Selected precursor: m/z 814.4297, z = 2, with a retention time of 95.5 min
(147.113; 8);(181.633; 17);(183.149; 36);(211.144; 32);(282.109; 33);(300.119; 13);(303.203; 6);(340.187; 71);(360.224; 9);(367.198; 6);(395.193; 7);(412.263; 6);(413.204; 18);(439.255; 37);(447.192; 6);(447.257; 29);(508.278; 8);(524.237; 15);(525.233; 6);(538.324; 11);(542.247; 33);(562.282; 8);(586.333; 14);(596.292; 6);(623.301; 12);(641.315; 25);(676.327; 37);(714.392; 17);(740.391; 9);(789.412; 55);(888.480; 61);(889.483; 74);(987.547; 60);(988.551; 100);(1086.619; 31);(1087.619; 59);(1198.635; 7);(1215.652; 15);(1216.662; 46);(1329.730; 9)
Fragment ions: 147.113 = y1, 183.149 = PL-CO internal, 211.144 = PL internal, 282.109 = b3-H2O, 300.119 = b3, 303.203 = y3, 340.187 = PLE internal, 360.224 = y4, 395.193 = b4-H2O, 413.204 = b4, 439.255 = PLEV internal, 447.257 = y5, 524.237 = b5-H2O, 538.324 = PLEVV internal, 542.247 = b5, 562.282 = y6, 623.301 = b6-H2O, 641.315 = b6, 676.327 = y7, 740.391 = b7, 789.412 = y8, 888.480 = y9, 987.547 = y10, 1086.619 = y11, 1198.635 = y12-NH3, 1215.652 = y12
Peptide matches:
* DSPLEVVVLNDSGGVK (prob. 0.99)
Modified residues: none; Molecular formula: C70H118N18O26; Precursor error: -1.0 ppm; Share of listed intensity explained: 64%; Bonds covered: 12 of 15; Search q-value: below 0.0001; Precursor neutral mass: 1626.845 Da; Order taken from the database: D1-P3, G14-V15

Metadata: Sample: Arabidopsis thaliana. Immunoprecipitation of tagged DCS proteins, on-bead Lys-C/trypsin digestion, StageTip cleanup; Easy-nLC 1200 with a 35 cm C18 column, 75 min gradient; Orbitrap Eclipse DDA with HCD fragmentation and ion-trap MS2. The sample: genotype: DCS1 overexpression (YFP tag); treatment: immunoprecipitation bait DCS1 (YFP tag). The sample was digested using trypsin. Fragmentation used: HCD.